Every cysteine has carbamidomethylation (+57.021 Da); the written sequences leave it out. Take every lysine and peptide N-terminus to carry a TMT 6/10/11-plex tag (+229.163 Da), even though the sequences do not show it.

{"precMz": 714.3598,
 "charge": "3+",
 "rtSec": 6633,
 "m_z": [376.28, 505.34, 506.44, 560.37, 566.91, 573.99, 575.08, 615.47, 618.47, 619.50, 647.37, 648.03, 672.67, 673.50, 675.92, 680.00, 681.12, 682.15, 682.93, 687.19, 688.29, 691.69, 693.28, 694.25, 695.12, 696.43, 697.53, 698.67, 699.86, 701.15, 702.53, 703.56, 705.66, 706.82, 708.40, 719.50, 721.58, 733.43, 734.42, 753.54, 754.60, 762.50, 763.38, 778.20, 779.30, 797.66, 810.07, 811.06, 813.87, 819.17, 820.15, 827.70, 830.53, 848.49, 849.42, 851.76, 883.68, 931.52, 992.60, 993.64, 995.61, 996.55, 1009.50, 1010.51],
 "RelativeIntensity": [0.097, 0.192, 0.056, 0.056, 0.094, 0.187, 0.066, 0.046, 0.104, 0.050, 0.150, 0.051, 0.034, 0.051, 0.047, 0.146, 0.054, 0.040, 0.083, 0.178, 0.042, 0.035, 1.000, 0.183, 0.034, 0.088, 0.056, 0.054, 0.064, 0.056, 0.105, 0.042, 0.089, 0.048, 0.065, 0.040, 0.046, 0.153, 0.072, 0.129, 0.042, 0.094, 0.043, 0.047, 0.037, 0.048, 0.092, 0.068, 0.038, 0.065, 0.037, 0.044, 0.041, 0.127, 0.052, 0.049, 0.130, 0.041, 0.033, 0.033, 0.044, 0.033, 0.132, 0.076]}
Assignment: TWTDFEHM[+15.9949]ETIEK
Confidence: 0.99
PTMs: oxidation on M8; Monoisotopic mass: 2140.0553 Da; Precursor error: +1.1 ppm; Intensity explained: 38%; Cleavages seen: 8 of 12; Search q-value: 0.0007; Source protein: Zinc finger CCCH-type antiviral protein 1 (ZC3HAV1, Q7Z2W4); Residues: 545-557; Species: Homo sapiens; Neutral mass: 2140.058 Da; Order taken from the database: T1-D4, F5-E6
Identified fragments: 505.34 is y2 | 573.99 is b7(2+) | 733.43 is b4 | 647.37 is b8(2+) | 1009.50 is b6 | 883.68 is b12(2+) | 753.54 is b10-H2O(2+) or y10-H2O(2+) | 848.49 is y5 | 618.47 is y3 | 376.28 is y1 | 566.91 is y7(2+) | 762.50 is y10(2+) or b10(2+) | 810.07 is b11-H2O(2+) | 1010.51 is b6 M+1 | 734.42 is b4 M+1 | 506.44 is y2 M+1 | 849.42 is y5 M+1 | 619.50 is y3 M+1 | 995.61 is y6 | 830.53 is y5-H2O | 719.50 is y4 | 996.55 is y6 M+1

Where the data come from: Sample organism: Homo sapiens. Peptides were produced with trypsin as the protease. The mass spectrometer used was Orbitrap Fusion, with CID as the fragmentation method. Fragment m/z values are accurate only to about 0.5.